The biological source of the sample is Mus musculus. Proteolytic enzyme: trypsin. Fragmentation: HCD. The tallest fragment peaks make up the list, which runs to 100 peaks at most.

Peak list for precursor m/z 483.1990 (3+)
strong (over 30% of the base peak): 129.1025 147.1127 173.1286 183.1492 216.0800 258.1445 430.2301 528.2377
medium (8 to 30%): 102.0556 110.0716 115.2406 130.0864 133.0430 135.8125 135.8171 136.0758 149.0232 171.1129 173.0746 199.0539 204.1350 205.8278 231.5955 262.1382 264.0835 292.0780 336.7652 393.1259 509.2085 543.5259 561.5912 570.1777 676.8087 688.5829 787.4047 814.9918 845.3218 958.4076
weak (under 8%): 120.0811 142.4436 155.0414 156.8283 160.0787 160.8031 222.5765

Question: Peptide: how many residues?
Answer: Residue count: 12.

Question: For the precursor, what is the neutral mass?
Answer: 1446.575 Da, which is the difference m/z − 1.00728 multiplied by 3.

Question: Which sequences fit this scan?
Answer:
1) C[Carbamidomethyl]MTPLSDDHDEK | almost certain

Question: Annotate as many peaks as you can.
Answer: imm E at 102.0556, imm H at 110.0716, y1-H2O at 129.1025, y1-NH3 at 130.0864, a1 at 133.0430, y1 at 147.1127, y2-H2O at 258.1445, a2 at 264.0835, b2 at 292.0780, b3 at 393.1259, y4 at 528.2377, y7 at 845.3218, y8 at 958.4076

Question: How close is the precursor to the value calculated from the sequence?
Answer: Error -0.2 ppm vs. calculated m/z 483.1991.

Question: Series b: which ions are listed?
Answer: b2 and b3.

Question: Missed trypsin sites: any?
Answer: Zero.

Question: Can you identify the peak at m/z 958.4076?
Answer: m/z 958.4076 is identified as y8, representing the last 8 residues (LSDDHDEK), charge 1+.